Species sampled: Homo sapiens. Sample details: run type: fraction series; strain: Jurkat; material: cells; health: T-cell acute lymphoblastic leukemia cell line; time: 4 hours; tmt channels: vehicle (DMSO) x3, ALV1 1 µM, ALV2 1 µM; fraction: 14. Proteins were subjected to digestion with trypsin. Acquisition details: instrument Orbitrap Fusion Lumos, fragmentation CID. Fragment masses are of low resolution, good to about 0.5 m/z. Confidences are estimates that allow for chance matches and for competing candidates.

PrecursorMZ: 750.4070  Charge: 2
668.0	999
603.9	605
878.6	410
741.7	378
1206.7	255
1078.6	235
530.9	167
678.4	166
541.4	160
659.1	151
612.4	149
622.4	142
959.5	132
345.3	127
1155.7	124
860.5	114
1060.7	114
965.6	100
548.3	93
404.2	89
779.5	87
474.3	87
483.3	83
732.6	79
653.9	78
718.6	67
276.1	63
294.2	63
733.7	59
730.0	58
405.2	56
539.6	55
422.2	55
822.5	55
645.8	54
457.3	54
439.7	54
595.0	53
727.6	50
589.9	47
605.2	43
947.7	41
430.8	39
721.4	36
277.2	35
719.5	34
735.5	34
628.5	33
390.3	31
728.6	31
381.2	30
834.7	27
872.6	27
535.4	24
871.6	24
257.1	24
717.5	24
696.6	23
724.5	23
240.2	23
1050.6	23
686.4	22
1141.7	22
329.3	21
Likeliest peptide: [TMT6plex]-DPVHTVSLQQF
Confidence: 0.99
Mods: a TMT 6/10/11-plex tag on the N-terminus; Calculated mass: 1498.7983 Da; Precursor mass error: +0.8 ppm; Backbone bonds with an ion: 9 of 10; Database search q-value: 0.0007; Protein match: Importin-11 (IPO11, Q9UI26); Species: Homo sapiens; Measured neutral mass: 1498.799 Da; Peptide ends: one end was not made by the enzyme
Matched peaks:
m/z 294.2: y2
m/z 422.2: y3
m/z 535.4: y4
m/z 622.4: y5
m/z 721.4: y6
m/z 822.5: y7
m/z 959.5: y8
m/z 1155.7: y10
m/z 345.3: b1
m/z 541.4: b3
m/z 678.4: b4
m/z 779.5: b5
m/z 878.6: b6
m/z 965.6: b7
m/z 483.3: b7^2+
m/z 1078.6: b8
m/z 1206.7: b9
m/z 603.9: b9^2+
m/z 668.0: b10^2+
m/z 276.1: y2-H2O
m/z 404.2: y3-H2O
m/z 860.5: b6-H2O
m/z 947.7: b7-H2O
m/z 1060.7: b8-H2O
m/z 741.7: precursor-H2O^2+